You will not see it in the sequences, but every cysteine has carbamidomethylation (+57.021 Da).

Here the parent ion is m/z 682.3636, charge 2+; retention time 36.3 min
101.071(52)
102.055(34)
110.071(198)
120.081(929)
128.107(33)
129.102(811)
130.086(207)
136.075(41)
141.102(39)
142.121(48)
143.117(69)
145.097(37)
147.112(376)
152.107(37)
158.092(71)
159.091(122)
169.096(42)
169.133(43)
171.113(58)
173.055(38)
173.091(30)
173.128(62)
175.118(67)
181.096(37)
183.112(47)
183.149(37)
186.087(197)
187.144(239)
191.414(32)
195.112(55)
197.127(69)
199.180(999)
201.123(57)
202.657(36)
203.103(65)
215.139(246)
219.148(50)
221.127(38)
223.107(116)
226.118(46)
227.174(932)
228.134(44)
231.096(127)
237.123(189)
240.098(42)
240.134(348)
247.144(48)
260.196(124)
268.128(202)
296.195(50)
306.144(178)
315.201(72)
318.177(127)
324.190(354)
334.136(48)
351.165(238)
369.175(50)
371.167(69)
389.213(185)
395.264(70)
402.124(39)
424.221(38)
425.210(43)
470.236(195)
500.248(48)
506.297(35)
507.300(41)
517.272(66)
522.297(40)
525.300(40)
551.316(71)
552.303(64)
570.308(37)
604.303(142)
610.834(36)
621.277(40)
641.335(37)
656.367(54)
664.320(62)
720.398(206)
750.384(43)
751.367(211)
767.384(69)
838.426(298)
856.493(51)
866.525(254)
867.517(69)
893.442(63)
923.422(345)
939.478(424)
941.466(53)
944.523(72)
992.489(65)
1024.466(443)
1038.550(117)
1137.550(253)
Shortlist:
1) LLLTGDFSQAGNK | high
PTMs: none | Elemental formula: C60H98N16O20 | Calculated monoisotopic mass: 1362.7143 Da | Share of listed intensity explained: 46% | Bond coverage: 9 of 12 | From protein: Large ribosomal subunit protein mL46 (MRPL46, Q9H2W6) | Residues: 237-249 | Organism: Homo sapiens | Observed mass: 1362.713 Da | Order taken from the database: G5-D6, G11-N12
Peak identities: a2 = 199.180, b2 = 227.174, immonium F = 120.081, y1-18 = 129.102, y10 = 1024.466, y1 = 147.112, y9 = 923.422, y11 = 1137.550, y7 = 751.367, y1-17 = 130.086, y4 = 389.213, y6 = 604.303, y3 = 318.177, internal QAGN = 371.167, y5 = 517.272, immonium Q = 101.071, y5-17 = 500.248

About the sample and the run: The analysed material came from Homo sapiens. For these spectra the fragmentation method was HCD.